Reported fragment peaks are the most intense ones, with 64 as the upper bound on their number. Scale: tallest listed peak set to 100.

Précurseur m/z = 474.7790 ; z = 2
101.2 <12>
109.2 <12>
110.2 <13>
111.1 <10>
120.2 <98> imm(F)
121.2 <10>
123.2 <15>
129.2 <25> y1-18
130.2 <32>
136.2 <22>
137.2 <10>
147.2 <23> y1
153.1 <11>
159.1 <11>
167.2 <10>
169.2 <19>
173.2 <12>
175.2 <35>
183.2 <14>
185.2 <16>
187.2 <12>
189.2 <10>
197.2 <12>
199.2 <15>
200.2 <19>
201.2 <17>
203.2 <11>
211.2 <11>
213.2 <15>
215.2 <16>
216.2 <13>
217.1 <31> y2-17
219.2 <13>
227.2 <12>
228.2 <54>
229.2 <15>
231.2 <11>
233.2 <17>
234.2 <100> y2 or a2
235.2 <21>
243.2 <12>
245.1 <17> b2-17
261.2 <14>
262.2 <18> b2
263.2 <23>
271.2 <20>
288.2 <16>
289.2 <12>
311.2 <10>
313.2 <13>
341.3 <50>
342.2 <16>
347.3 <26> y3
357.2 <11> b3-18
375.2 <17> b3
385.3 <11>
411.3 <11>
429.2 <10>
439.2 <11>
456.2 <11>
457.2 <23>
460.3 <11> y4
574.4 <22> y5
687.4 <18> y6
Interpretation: NFLNLLSK
How sure: 99%
Other possibilities: none in contention
Modifications: none
Molecular formula: C44H73N11O12
Bonds covered: 5 of 7
Protein match: Cell growth-regulating nucleolar protein (551406, A0A7M7RBZ3)
Location: 100-107
Observed mass: 947.543 Da
Order not fixed by the main ion series: N1-F2, L6-S7

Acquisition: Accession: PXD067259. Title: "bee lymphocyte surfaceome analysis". The sample was taken from Apis mellifera. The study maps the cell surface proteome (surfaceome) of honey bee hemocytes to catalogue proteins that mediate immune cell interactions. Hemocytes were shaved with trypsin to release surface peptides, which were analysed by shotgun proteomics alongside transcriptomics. Conditions of this sample: material: hemocytes; extract: cell-surface tryptic shaving peptides. The digestion used trypsin. Peptides were fragmented with HCD and the spectra were recorded on Orbitrap Exploris 240. The fragment scans are low resolution (about ±0.5 m/z).